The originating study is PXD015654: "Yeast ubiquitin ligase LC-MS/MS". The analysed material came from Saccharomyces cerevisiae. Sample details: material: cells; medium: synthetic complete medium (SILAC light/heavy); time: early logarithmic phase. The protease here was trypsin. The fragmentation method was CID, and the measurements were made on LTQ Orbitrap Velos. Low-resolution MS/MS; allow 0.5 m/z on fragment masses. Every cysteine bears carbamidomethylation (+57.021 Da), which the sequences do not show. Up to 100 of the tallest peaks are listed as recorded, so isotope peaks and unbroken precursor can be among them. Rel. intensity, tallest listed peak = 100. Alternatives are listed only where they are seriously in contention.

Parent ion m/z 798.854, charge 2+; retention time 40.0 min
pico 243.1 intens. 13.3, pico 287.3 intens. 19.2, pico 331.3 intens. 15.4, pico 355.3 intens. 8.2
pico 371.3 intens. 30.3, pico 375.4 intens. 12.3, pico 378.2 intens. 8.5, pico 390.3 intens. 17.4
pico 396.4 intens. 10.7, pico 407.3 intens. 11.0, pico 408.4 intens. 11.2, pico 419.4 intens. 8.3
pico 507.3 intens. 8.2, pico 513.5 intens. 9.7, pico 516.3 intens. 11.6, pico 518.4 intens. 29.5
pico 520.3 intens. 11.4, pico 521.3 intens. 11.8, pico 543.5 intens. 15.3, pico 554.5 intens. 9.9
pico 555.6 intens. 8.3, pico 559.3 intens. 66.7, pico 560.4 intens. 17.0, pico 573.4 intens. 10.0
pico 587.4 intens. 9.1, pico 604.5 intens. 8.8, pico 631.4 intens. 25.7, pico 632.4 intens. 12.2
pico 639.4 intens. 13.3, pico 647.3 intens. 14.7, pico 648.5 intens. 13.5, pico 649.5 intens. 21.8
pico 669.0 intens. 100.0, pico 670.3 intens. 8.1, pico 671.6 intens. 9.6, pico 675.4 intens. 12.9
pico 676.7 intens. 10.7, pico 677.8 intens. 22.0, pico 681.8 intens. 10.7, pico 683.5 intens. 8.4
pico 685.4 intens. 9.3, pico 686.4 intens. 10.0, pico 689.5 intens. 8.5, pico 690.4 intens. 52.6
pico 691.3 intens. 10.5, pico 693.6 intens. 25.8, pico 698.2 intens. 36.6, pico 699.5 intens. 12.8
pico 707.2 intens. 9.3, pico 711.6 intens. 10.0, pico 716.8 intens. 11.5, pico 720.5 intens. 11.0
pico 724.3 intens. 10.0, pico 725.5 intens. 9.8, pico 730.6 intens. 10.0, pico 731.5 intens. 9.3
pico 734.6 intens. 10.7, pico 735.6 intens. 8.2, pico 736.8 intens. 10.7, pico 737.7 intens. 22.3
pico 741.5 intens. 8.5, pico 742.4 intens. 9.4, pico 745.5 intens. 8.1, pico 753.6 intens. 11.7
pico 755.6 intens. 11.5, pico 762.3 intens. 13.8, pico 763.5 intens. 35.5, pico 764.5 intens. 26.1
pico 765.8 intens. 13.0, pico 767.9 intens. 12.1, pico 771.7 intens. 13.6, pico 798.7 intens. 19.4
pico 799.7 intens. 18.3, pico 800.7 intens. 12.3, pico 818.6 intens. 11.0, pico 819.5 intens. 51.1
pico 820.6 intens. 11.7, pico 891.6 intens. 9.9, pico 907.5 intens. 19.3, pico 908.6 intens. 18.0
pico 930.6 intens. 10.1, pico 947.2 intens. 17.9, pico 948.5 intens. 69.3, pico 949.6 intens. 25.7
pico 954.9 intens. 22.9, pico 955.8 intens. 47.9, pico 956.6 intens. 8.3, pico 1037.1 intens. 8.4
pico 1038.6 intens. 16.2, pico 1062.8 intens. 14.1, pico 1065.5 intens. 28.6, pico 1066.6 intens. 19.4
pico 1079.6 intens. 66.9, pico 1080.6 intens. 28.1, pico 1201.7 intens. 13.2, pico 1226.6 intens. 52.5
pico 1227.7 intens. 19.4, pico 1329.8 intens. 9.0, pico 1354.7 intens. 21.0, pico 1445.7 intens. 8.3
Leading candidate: IEQFMEEMYQDK[+6.0201]
ID confidence: confident
Formula: C63[13C]6H103N15O24S2
Monoisotopic mass: 1595.6943 Da
Backbone bonds with an ion: 9 of 11
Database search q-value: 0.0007
Precursor neutral mass: 1595.693 Da
Order not fixed by the main ion series: Q10-K12
Peak annotations: y10-H2O 2+ = 669.0 | y7 = 948.5 | y8 = 1079.6 | y4 = 559.3 | y5 = 690.4 | y9 = 1226.6 | y6 = 819.5 | b3 = 371.3 | b4 = 518.4 | y8 isotope = 1080.6 | b5-H2O = 631.4 | y7 isotope = 949.6 | b5 = 649.5 | y10 = 1354.7 | y9 isotope = 1227.7 | b7 = 907.5 | y4 isotope = 560.4 | b8 = 1038.6 | b2 = 243.1 | b9 = 1201.7 | y6 isotope = 820.6 | y3 = 396.4 | y5 isotope = 691.3 | y11 2+ = 742.4